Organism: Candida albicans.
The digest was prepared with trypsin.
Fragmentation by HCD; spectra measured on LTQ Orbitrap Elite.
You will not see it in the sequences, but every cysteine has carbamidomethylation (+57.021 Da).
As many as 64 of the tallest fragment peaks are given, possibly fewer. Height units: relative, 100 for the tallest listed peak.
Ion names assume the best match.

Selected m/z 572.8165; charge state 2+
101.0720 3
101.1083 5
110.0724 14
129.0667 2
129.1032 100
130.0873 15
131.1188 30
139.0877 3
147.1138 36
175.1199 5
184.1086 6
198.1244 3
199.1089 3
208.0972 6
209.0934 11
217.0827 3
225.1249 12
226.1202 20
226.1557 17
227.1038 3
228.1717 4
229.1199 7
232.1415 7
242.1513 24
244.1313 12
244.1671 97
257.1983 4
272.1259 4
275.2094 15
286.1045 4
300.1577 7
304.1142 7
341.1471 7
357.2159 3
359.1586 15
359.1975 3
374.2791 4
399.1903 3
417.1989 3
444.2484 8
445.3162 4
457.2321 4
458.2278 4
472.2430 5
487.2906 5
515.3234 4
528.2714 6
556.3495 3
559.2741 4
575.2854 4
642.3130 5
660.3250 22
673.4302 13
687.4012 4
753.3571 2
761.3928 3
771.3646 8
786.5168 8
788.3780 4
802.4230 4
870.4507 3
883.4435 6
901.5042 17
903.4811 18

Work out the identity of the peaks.
* 147.1138 = y1 +K
* 244.1671 = y2 +P
* 359.1975 = y3 +D
* 487.2906 = y4 +K
* 687.4012 = y6 +SI
* 903.4811 = y8 +TD
* 242.1513 = b2 +LQ
* 458.2278 = b4 +TD
* 129.1032 = y1-H2O
* 130.0873 = y1-NH3
* 226.1557 = y2-H2O
* 225.1249 = b2-NH3
* 286.1045 = int(TDS-H2O)
* 304.1142 = int(TDS)
* 357.2159 = int(IKD)
* 417.1989 = int(TDSI)
* 444.2484 = int(DSIK)
* 101.0720 = Q immonium
* 101.1083 = K immonium

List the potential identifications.
#1 LQTDSIKDPK (secure, 99%)
Probably co-isolated: DKDIVEAVKK, charge 2, m/z 572.84; its peaks: b2 244.1313, y2 275.2094, b3 359.1586, y3 374.2791, y4 445.3162, b4 472.2430, y6 673.4302, y7 786.5168